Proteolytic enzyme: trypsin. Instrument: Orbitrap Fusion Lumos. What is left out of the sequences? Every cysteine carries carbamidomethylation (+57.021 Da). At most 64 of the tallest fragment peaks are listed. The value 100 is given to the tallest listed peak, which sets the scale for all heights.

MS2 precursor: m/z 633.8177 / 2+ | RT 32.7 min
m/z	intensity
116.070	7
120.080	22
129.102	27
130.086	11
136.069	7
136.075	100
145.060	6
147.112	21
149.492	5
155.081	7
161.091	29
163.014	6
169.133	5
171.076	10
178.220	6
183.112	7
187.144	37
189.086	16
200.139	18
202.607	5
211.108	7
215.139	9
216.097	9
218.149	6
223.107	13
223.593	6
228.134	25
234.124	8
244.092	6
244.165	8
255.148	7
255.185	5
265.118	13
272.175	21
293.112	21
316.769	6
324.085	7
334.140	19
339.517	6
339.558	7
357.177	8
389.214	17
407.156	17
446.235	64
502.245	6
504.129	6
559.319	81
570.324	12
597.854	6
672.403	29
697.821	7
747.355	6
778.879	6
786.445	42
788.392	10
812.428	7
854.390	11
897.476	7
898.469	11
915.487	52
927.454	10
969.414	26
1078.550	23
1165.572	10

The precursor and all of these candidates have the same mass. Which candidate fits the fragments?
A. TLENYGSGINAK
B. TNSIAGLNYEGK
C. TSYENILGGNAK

Chosen: C (TSYENILGGNAK).

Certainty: secure, 99%
Peak labels: y1-H2O 129.102, y1-NH3 130.086, immonium Y 136.075, y1 147.112, a2 161.091, b2-H2O 171.076, b2 189.086, y2-H2O 200.139, int EN-CO 216.097, y2 218.149, int NI 228.134, int EN 244.092, int YE-CO 265.118, int YE 293.112, b3-H2O 334.140, int ENI 357.177, y4 389.214, int YEN 407.156, y5 446.235, y6 559.319, y7 672.403, y8 786.445, y9-H2O 897.476, y9 915.487, y10 1078.550, y11 1165.572